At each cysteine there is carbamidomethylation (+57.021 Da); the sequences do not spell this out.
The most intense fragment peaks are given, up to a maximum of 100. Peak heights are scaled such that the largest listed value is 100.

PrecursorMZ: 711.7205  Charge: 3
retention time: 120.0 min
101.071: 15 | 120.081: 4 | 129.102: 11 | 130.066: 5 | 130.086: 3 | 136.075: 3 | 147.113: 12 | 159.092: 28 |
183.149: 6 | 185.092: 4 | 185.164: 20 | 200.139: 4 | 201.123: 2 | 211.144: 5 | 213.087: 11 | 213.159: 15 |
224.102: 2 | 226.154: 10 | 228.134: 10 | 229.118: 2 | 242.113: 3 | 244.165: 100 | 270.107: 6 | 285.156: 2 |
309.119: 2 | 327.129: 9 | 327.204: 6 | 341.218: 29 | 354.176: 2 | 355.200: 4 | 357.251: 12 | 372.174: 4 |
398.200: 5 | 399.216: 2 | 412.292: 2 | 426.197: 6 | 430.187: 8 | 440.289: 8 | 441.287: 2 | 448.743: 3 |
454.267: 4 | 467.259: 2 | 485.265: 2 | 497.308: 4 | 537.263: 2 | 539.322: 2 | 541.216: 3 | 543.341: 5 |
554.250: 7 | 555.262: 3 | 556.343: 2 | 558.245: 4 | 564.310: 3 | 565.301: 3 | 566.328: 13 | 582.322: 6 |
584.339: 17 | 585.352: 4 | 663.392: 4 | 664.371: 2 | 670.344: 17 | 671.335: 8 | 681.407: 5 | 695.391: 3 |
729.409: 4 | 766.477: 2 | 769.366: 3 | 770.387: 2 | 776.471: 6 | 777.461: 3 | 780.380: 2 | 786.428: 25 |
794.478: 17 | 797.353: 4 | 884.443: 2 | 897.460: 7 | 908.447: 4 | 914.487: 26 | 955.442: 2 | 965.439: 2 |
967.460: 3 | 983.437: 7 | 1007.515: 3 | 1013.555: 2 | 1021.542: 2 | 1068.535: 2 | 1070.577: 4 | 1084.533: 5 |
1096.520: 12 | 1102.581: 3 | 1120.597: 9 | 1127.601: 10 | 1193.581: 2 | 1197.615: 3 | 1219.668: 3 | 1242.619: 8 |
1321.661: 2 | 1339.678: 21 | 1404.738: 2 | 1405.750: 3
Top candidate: IVQVGSPLPDGGVQGWWIPK
P(correct): 99%
Mass error: -1.0 ppm; Matched intensity: 77%; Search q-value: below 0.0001; Measured neutral mass: 2132.140 Da; Residues the ladder does not order: I1-V2, P7-L8
Fragment ions: y1 147.113, y2 244.165, y3 357.251, y5 729.409, y6 786.428, y7 914.487, y8 1013.555, y9 1070.577, y10 1127.601, y11 1242.619, y12 1339.678, y12(2+) 670.344, b2 213.159, b3 341.218, b4 440.289, b5 497.308, b6 584.339, b8 794.478, b12 1120.597, b13 1219.668, b15 1404.738, y1-18 129.102, y1-17 130.086, y2-18 226.154, y7-17 897.460, y12-18 1321.661, b6-18 566.328, b7-17 664.371, b8-18 776.471, b12-18 1102.581, a2 185.164, a4 412.292, a6 556.343, a8 766.477, int PL-28 183.149, int SP 185.092, int VQ-28 200.139, int PL 211.144, int PD 213.087, int GSP-18 224.102, int VQ 228.134, int GSP 242.113, int PDG 270.107, int QVG 285.156, int PDGG 327.129, int VQV 327.204, int GSPL 355.200, int PDGGV 426.197, int GWW 430.187, int PLPDGG 537.263, int QGWW 558.245, immonium Q 101.071, immonium W 159.092, b15 iso1 1405.750

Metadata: Proteins were subjected to digestion with trypsin. For these measurements the instrument was Orbitrap Exploris 480 and fragmentation was done by HCD.